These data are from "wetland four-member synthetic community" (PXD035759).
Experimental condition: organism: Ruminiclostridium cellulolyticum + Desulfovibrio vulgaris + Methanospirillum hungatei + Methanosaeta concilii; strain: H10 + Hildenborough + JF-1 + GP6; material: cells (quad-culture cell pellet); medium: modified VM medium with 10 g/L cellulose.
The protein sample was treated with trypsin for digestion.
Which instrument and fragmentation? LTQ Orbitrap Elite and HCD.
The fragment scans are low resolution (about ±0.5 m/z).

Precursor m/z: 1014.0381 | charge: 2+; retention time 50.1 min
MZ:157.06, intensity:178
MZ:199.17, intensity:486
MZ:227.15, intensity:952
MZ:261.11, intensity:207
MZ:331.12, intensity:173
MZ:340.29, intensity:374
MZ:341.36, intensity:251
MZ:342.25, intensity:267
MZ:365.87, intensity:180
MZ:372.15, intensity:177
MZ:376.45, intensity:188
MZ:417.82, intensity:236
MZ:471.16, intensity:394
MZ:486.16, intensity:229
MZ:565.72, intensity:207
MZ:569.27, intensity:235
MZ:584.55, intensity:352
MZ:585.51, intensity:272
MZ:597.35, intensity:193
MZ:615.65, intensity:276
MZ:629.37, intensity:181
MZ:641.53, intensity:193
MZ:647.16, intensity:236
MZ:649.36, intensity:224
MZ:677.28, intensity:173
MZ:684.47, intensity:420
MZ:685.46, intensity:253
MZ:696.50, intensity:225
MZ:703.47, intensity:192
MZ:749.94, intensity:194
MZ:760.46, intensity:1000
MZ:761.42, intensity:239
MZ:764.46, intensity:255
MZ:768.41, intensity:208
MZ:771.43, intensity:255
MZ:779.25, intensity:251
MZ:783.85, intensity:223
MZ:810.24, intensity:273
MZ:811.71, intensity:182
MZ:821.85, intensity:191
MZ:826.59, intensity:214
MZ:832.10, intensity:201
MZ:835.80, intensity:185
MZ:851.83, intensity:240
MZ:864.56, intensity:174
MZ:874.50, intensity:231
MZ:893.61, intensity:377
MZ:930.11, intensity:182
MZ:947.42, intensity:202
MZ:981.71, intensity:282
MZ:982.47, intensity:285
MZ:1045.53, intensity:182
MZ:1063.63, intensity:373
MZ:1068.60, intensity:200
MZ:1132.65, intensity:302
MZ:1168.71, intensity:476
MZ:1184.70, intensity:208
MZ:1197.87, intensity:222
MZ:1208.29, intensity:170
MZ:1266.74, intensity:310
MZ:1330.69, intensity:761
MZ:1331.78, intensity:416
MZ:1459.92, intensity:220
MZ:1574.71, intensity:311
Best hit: LIILDEPTSGLDPLM(+15.99)QQK (0.90)
Modifications: oxidation on M15
Chemical formula: C89H151N21O30S
Mass error: -2.0 ppm
Bond coverage: 7 of 17
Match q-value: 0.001
Neutral mass: 2026.062 Da
Residues whose order the peaks leave open: D5-E6, P7-T8, G10-D12, P13-K18
Peak annotations:
760.46	y(6)
1045.53	y(9)
1132.65	y(10)
1330.69	y(12)
1574.71	y(14)
227.15	b(2)
340.29	b(3)
982.47	b(9)
199.17	a(2)
1459.92	b(14)-18 or y(13)
761.42	y(6)+i
1331.78	y(12)+i